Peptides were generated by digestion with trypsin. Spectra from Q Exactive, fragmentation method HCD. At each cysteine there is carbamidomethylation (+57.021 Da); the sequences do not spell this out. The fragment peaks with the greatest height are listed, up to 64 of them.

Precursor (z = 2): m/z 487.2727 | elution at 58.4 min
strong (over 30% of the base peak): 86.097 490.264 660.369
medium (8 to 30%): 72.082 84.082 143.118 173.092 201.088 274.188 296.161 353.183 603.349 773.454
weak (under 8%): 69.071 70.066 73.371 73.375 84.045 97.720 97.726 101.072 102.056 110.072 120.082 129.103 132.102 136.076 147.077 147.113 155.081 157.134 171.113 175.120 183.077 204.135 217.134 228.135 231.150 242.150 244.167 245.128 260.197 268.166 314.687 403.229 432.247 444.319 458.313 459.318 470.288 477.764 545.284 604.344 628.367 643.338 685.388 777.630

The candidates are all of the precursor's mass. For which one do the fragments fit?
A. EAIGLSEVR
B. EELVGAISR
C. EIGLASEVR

Choose A, EAIGLSEVR. b and y ions matched to peaks: 8 for A, 1 for B and 4 for C.

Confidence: 99%
Assignments: Imm-L/I 86.097; y6 660.369; y4 490.264; b2 201.088; y5 603.349; y2 274.188; b3-H2O 296.161; a2 173.092; y7 773.454; int. IG-CO 143.118; Imm-V 72.082; b4-H2O 353.183; b2-H2O 183.077; int. IG 171.113; a1 102.056; y1 175.120; Imm-E-H2O 84.045; y3 403.229; y6-NH3 643.338; int. AIG 242.150